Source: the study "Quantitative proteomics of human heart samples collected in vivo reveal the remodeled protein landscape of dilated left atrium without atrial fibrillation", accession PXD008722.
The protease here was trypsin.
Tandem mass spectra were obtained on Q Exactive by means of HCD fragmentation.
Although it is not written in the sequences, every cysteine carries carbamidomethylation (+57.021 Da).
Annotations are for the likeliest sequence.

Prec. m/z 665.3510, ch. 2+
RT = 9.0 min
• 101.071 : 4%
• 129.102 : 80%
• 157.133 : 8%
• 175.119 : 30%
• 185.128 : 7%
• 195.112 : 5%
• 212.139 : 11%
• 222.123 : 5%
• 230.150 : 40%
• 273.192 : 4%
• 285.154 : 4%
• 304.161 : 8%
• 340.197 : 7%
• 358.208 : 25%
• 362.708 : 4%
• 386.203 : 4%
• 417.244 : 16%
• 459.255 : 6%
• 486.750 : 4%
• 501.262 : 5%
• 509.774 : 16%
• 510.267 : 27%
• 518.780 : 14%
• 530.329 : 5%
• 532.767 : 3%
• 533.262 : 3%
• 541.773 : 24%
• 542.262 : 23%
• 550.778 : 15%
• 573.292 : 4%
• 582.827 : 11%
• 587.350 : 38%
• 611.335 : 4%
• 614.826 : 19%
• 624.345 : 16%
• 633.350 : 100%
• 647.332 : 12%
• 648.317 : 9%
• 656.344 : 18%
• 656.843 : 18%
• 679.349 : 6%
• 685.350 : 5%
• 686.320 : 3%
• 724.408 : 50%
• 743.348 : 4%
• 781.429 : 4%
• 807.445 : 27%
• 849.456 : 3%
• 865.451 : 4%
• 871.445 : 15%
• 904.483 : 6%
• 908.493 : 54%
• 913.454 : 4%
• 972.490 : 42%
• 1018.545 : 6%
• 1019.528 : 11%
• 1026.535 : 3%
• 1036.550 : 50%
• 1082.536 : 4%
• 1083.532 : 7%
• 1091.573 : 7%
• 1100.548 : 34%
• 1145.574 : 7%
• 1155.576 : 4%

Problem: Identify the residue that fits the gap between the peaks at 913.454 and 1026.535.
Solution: The step is 113.081; leucine or isoleucine (L/I) has residue mass 113.084 and matches it.

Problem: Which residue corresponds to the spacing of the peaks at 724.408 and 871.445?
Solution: The two peaks differ by 147.037; this matches methionine (M) with oxidation, residue mass 147.035.

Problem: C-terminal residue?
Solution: That is arginine (R).

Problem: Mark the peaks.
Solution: 175.119 y1 +R, 304.161 y2 +E, 417.244 y3 +L, 530.329 y4 +I, 587.350 y5 +G, 724.408 y6 +H, 362.708 y6²⁺, 871.445 y7 +M[+15.9949], 972.490 y8 +T, 486.750 y8²⁺, 1100.548 y9 +Q, 550.778 y9²⁺, 614.826 y10²⁺ +K, 230.150 b2 +TK, 358.208 b3 +Q, 459.255 b4 +T, 743.348 b6 +M[+15.9949]H, 913.454 b8 +GI, 1026.535 b9 +L, 1155.576 b10 +E, 807.445 y7-CH4SO, 908.493 y8-CH4SO, 1036.550 y9-CH4SO, 1082.536 y9-H2O, 1083.532 y9-NH3, 518.780 y9-CH4SO²⁺, 541.773 y9-H2O²⁺, 542.262 y9-NH3²⁺, 582.827 y10-CH4SO²⁺, 212.139 b2-H2O, 340.197 b3-H2O, 679.349 b6-CH4SO, 849.456 b8-CH4SO, 633.350 parent-CH4SO²⁺, 656.344 parent-H2O²⁺, 656.843 parent-NH3²⁺, 101.071 imm. Q

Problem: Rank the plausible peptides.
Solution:
1. TKQTM[+15.9949]HGILER | near certain

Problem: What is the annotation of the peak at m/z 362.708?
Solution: Assignment for m/z 362.708: y6²⁺, i.e. the last 6 residues (HGILER), charge 2+.

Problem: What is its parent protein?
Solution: Fructose-2,6-bisphosphatase TIGAR (TIGAR, Q9NQ88), residues 62 to 72.